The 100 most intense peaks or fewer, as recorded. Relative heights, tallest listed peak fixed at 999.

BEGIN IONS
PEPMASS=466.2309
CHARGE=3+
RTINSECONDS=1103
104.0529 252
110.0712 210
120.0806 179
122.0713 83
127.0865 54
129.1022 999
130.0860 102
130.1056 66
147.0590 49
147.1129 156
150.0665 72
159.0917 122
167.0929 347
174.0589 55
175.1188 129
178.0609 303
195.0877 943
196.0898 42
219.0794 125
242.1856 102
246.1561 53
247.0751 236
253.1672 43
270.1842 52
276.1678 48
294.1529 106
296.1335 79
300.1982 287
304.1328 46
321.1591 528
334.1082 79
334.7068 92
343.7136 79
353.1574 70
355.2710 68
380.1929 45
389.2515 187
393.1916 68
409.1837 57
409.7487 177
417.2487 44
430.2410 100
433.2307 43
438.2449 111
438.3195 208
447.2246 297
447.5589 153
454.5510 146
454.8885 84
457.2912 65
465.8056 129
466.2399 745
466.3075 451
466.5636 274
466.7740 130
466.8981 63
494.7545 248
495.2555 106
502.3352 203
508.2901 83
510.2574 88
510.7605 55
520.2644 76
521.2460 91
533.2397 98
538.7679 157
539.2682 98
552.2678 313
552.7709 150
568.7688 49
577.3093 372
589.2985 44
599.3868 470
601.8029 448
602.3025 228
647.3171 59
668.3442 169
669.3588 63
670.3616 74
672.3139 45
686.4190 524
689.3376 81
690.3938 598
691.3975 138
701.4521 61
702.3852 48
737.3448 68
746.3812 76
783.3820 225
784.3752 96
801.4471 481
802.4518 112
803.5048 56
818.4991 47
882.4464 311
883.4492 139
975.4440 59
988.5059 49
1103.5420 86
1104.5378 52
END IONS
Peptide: GHVDWLRPDC(+71.04)K
Confidence in the match: fairly confident
Mods: propionamide on C10; Molecular formula: C61H93N19O17S; Calculated mass: 1395.6718 Da; Explained intensity: 37%; Source protein: S-adenosylmethionine synthase (metK, B2UR09); Residues: 166-176; Protein's organism: Akkermansia muciniphila; Measured neutral mass: 1395.671 Da; Order not shown by the fragments: W5-L6, P8-D9
Marked peaks: immonium H (110.0712), y1-18 (129.1022), y1-17 (130.0860), y1-18 iso1 (130.1056), y1 (147.1129), immonium W (159.0917), a2 (167.0929), b2 (195.0877), b2 iso1 (196.0898), b3 (294.1529), y2-17 (304.1328), y2 (321.1591), b4 (409.1837), y10(3+) (447.2246), y10(3+) iso1 (447.5589), y7(2+) (494.7545), y7(2+) iso1 (495.2555), y4 (533.2397), b9(2+) (538.7679), b9(2+) iso1 (539.2682), y8(2+) (552.2678), y8(2+) iso1 (552.7709), y9(2+) (601.8029), y9(2+) iso1 (602.3025), y5-17 (672.3139), y5 (689.3376), y7 (988.5059), y8 (1103.5420), y8 iso1 (1104.5378)

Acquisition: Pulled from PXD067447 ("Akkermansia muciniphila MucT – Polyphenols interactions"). The sample is from Akkermansia muciniphila ATCC BAA-835. The sample: strain: MucT (ATCC BAA-835); material: cells; medium: basal medium; treatment: vehicle control; time: 12 h. Proteins were cut into peptides with trypsin. MS instrument: Orbitrap Exploris 480 | fragmentation: HCD.